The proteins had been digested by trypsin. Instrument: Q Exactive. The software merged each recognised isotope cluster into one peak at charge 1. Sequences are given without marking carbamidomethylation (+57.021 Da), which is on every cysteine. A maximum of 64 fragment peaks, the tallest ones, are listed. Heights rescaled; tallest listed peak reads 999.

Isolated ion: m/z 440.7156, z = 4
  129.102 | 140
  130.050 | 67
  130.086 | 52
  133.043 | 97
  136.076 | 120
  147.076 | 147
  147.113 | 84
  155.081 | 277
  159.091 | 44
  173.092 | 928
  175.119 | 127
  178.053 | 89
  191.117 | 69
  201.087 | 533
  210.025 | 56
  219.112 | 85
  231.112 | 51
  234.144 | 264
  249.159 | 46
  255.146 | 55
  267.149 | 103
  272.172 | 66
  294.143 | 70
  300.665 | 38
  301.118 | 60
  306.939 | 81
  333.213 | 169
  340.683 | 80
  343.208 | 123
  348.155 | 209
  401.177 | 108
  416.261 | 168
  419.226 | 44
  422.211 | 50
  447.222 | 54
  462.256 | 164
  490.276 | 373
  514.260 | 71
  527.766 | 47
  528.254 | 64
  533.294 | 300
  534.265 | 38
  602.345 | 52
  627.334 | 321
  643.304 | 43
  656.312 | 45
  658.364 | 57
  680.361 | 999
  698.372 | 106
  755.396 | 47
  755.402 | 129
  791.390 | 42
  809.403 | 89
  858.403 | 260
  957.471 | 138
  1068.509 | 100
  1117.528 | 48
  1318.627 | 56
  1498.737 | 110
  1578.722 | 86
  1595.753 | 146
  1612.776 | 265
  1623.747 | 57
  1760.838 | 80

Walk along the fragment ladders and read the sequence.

A neutral mass of 1758.833 Da follows from the precursor at m/z 440.7156 with charge 4+.

y series, C-terminal residue first, counted from water plus a proton (19.018):
y1 175.119: +156.101 = R
y2 272.172: +97.053 = P
y3 343.208: +71.036 = A
y4 490.276: +147.068 = F
y5 627.334: +137.058 = H
y6 698.372: +71.038 = A
y7 858.403: +160.031 = C(+57.02)
y8 957.471: +99.068 = V
y ion 1498.737: +541.266 = a gap, left open
y ion 1612.776: +114.039 = N
Mass difference, last y ion to MH+: 147.06 = F

Partial sequence: FN(541.266 Da)VCAHFAPR.

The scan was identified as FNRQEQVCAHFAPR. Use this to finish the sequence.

RQEQ weighs 541.261, for the gap of 541.266.
Calculated mass 1758.837 Da; observed 1758.833 Da.

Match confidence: 99%
Fragment ions:
C(cam) immonium	133.04
y1	175.12
y2-NH3	255.15
y2	272.17
y3	343.21
y4	490.28
int(NRQE)	528.25
y5	627.33
y6	698.37
y7	858.40
y8	957.47
y9-NH3	1068.51
y12	1498.74
y13-NH3	1595.75
y13	1612.78